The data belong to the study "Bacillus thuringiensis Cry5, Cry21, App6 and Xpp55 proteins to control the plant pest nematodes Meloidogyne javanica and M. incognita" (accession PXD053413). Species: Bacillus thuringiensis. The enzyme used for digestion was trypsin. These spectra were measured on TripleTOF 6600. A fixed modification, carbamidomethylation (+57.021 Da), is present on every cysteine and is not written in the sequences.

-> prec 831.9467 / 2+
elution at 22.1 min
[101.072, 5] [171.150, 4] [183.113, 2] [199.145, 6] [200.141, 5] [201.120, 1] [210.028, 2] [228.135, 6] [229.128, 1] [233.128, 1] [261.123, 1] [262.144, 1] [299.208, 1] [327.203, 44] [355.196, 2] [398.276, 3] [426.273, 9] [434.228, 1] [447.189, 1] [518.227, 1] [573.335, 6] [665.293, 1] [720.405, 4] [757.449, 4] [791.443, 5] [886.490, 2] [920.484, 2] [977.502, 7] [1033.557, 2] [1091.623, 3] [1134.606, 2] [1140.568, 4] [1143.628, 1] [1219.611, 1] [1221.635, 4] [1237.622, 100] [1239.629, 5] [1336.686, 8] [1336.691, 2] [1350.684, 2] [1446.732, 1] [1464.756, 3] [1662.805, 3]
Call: VVQVPYGEAFPLTSR
Match confidence: 99%
PTMs: none
Chemical formula: C77H119N19O22
Calculated mass: 1661.8777 Da
Precursor mass error: +0.7 ppm
Measured neutral mass: 1661.879 Da
Residues whose order the peaks leave open: P11-R15
Fragment assignments:
[101.072, 5](Q immonium) [171.150, 4](a2) [183.113, 2](n/a) [199.145, 6](b2) [200.141, 5](internal VQ-CO) [201.120, 1](n/a) [210.028, 2](n/a) [228.135, 6](internal VQ) [229.128, 1](n/a) [233.128, 1](internal PY-CO) [261.123, 1](internal PY) [262.144, 1](n/a) [299.208, 1](a3) [327.203, 44](b3) [355.196, 2](n/a) [398.276, 3](a4) [426.273, 9](b4) [434.228, 1](n/a) [447.189, 1](internal PYGE) [518.227, 1](internal PYGEA) [573.335, 6](y5) [665.293, 1](internal PYGEAF) [720.405, 4](y6) [757.449, 4](n/a) [791.443, 5](y7) [886.490, 2](n/a) [920.484, 2](y8) [977.502, 7](y9) [1033.557, 2](n/a) [1091.623, 3](n/a) [1134.606, 2](n/a) [1140.568, 4](y10) [1143.628, 1](n/a) [1219.611, 1](y11-H2O) [1221.635, 4](n/a) [1237.622, 100](y11) [1239.629, 5](n/a) [1336.686, 8](n/a) [1336.691, 2](y12) [1350.684, 2](n/a) [1446.732, 1](y13-H2O) [1464.756, 3](y13) [1662.805, 3](n/a)